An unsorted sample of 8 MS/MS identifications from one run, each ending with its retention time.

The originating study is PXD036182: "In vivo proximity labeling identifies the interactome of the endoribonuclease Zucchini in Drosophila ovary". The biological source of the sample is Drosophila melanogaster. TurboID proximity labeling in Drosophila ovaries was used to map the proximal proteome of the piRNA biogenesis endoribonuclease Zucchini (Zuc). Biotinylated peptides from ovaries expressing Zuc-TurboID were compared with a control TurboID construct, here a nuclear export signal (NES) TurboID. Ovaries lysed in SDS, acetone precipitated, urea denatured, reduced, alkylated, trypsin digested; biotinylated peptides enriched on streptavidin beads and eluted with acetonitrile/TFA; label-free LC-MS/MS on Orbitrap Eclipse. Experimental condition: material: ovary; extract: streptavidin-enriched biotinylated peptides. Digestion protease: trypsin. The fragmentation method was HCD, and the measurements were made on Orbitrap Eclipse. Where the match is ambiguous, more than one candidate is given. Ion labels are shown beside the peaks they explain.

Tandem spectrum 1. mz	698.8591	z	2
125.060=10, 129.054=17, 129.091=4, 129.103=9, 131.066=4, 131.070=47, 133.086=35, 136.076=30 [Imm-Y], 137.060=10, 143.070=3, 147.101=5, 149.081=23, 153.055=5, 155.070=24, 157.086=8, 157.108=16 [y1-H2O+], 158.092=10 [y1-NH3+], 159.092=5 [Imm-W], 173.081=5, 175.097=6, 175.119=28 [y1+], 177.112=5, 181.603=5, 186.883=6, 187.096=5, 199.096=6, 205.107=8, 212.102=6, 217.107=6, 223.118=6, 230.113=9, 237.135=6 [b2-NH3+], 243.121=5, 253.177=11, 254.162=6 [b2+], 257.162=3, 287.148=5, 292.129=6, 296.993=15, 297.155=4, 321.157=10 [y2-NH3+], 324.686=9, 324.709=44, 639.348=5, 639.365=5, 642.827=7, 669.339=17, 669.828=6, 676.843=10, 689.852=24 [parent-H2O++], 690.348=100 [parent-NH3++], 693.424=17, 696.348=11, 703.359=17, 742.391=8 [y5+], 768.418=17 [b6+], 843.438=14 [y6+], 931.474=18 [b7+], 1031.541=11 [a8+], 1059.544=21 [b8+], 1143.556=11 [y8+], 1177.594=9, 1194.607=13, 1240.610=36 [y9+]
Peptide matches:
1. RPNWTIYQYR | 0.99
Recorded at 23.4 min

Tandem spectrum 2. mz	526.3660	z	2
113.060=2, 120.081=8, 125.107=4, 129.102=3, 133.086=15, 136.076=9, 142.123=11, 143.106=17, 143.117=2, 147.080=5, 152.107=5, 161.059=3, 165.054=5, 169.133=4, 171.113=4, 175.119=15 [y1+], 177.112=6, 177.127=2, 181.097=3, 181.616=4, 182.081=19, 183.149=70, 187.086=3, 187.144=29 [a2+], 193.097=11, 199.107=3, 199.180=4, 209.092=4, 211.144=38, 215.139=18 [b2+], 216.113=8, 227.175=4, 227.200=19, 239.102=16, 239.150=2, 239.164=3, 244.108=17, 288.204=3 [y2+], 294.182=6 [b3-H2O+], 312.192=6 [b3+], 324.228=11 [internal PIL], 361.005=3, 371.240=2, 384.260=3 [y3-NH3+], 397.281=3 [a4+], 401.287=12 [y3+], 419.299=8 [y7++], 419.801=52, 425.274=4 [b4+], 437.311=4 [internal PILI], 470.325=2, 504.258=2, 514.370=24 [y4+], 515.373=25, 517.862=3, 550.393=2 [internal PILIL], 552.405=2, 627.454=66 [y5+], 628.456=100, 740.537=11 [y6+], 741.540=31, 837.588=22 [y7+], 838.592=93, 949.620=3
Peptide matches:
1. LTPILILLR | 0.99
Recorded at 74.8 min

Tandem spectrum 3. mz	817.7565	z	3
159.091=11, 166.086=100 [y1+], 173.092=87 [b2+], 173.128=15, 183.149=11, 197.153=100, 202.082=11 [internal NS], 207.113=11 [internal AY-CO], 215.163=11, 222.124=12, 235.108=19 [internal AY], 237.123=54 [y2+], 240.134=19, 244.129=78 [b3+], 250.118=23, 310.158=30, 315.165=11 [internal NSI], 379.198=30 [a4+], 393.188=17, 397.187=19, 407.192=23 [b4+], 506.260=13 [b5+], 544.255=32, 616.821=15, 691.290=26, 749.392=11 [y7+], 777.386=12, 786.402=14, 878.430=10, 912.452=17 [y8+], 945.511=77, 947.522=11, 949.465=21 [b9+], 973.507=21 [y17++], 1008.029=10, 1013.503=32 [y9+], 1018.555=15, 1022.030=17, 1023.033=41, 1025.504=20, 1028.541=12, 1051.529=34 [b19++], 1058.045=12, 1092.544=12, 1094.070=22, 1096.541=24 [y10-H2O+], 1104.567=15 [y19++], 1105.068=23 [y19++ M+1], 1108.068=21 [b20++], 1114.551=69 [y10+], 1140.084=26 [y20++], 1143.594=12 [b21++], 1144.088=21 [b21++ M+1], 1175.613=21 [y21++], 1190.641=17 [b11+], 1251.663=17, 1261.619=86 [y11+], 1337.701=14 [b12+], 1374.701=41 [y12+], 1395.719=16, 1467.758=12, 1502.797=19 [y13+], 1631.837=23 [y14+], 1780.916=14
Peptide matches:
1. TAAYVNSIEKIFTTYRDAGLAF | 0.99
Recorded at 74.9 min

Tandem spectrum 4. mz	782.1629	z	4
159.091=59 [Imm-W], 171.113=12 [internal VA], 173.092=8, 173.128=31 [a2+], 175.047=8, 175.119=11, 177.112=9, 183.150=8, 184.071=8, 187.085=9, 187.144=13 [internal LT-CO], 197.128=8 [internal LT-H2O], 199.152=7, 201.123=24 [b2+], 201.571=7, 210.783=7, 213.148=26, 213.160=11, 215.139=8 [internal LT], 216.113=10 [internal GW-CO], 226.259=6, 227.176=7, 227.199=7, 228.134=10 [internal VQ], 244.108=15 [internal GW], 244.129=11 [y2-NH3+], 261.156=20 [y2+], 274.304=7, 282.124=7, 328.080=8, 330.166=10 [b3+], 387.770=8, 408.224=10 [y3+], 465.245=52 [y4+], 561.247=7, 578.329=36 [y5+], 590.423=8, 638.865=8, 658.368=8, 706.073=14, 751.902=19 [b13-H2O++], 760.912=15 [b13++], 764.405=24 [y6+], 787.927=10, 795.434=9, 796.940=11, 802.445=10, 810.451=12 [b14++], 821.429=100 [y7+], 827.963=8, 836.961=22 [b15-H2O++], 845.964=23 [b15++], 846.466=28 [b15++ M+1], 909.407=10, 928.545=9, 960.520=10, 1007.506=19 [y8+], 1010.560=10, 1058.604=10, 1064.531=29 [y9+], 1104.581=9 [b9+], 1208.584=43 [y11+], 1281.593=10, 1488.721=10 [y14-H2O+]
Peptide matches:
1. SLEEFKKELTTLTVAVQGSGWGWLGFNK | 0.99
Recorded at 82.6 min

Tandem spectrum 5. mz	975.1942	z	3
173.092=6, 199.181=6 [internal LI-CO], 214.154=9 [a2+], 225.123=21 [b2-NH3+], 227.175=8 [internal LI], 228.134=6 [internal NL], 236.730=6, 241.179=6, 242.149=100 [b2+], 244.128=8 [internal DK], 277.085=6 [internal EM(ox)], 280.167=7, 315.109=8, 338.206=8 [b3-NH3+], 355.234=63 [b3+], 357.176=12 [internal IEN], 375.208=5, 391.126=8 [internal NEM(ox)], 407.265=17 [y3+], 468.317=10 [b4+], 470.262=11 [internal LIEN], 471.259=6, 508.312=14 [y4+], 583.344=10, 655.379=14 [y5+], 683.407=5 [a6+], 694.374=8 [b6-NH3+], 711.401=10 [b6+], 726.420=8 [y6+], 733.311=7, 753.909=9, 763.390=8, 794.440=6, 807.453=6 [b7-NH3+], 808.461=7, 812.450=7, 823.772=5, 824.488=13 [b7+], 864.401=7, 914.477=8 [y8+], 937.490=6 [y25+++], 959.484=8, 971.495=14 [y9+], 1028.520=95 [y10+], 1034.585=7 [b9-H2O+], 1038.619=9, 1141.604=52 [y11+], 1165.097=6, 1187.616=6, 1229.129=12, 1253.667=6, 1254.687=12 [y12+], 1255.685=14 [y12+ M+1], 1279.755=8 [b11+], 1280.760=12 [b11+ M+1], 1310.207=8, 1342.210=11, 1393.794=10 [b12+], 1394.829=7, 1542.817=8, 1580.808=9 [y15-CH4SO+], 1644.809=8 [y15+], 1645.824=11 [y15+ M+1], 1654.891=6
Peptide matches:
1. IQLIENLLDKVNEM(ox)IIGGGMAFTFLK | 0.99
Recorded at 99.5 min

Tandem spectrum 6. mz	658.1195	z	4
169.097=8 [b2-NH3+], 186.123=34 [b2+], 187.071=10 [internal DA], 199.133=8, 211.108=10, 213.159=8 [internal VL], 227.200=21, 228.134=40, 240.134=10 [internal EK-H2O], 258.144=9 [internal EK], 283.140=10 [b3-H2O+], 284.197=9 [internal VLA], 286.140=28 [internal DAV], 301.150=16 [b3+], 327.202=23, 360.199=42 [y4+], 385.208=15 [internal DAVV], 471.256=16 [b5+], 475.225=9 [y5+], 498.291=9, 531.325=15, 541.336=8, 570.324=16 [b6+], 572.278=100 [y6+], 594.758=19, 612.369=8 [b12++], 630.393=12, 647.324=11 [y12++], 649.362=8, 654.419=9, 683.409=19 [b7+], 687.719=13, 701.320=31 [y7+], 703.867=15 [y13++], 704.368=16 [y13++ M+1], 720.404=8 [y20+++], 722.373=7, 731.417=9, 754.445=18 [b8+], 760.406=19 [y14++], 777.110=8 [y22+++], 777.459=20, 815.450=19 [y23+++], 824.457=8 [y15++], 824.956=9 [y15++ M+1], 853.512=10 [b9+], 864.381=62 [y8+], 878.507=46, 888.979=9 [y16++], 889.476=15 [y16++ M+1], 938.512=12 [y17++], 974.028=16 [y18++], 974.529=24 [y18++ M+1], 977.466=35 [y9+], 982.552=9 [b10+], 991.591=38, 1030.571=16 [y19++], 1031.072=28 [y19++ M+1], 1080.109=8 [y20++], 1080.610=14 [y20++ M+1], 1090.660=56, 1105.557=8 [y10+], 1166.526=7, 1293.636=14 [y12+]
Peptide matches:
1. GKDAVVLAVEKIITSKLYEPDAGGR | 0.99
Recorded at 63.7 min

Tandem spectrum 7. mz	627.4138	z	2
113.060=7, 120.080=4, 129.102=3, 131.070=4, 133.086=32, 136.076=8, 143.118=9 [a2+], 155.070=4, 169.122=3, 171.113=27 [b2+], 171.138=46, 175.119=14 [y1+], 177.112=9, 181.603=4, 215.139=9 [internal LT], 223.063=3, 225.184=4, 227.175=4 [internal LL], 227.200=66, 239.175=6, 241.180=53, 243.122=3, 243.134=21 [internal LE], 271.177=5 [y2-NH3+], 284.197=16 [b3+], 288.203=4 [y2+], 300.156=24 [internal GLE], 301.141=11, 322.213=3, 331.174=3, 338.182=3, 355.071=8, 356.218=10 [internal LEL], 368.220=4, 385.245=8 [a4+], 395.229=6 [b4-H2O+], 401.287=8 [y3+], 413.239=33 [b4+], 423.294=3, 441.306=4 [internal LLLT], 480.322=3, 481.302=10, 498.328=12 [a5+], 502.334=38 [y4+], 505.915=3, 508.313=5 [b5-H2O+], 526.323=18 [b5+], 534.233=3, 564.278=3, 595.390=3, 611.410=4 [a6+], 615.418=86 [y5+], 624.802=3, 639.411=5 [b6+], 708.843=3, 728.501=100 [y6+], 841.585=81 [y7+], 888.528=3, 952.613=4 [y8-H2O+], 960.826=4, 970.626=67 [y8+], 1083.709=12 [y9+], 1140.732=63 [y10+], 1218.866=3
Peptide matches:
1. IGLELLLTILR | 0.99
Recorded at 97.3 min

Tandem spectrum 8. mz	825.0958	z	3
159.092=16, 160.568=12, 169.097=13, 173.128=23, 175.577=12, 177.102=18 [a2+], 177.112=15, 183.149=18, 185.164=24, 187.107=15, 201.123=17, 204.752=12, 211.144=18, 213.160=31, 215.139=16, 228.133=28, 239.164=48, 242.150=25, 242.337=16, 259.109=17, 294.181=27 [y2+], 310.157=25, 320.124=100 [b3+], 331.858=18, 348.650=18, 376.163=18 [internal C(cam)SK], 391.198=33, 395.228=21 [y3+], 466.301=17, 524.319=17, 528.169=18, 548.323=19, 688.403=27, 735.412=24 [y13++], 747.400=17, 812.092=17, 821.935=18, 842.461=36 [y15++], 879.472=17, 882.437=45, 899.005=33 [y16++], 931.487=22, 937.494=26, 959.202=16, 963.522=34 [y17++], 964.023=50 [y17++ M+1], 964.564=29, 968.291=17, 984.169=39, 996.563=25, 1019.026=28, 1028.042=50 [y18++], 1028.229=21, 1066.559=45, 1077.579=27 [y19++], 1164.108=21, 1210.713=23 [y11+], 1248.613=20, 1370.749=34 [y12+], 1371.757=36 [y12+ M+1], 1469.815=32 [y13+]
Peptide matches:
1. FGDVEEIDVVC(cam)SKAVLAFVTFK | 0.99
Recorded at 74.3 min